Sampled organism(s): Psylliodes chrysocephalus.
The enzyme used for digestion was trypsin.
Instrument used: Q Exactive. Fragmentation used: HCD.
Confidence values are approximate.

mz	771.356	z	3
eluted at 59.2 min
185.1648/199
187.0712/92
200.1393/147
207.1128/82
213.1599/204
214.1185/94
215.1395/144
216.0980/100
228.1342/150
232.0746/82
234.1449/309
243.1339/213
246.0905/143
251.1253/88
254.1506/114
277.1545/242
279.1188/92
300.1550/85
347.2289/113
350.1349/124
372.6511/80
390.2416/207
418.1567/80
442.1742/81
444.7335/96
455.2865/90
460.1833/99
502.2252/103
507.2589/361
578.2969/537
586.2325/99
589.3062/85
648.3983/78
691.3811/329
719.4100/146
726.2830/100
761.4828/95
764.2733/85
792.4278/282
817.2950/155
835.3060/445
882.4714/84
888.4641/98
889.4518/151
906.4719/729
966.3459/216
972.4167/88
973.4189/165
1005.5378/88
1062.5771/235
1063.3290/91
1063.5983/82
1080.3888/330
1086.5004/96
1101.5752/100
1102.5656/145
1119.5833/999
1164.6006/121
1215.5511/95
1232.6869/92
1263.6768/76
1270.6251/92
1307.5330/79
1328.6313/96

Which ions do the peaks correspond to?
187.0712 b2
200.1393 int NI-CO
214.1185 int VN
215.1395 int TL
216.0980 int NT
228.1342 int NI
232.0746 int C[Carbamidomethyl]A
234.1449 y2
246.0905 int MN
300.1550 b3
347.2289 y3
442.1742 b4-H2O
444.7335 y8-H2O++
460.1833 b4
507.2589 y4
578.2969 y5
586.2325 b6-H2O
691.3811 y6
764.2733 b7
792.4278 y7
817.2950 b8-H2O
835.3060 b8
888.4641 y8-H2O
889.4518 y8-NH3
906.4719 y8
966.3459 b9
1005.5378 y9
1080.3888 b10
1101.5752 y11-H2O
1102.5656 y11-NH3
1119.5833 y11

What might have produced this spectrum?
EGIC[Carbamidomethyl]GSC[Carbamidomethyl]AMNIGGVNTLAC[Carbamidomethyl]ISK
Assignment confidence: 99%
Other contenders: -

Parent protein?
Succinate dehydrogenase [ubiquinone] iron-sulfur subunit, mitochondrial (PSYICH_LOCUS3738, A0A9P0CM05), residues 97 to 118.

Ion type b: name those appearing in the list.
b2, b3, b4, b7, b8, b9 and b10.

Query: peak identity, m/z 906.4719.
m/z 906.4719 is labelled y8, which refers to the last 8 residues (NTLACISK), charge 1+.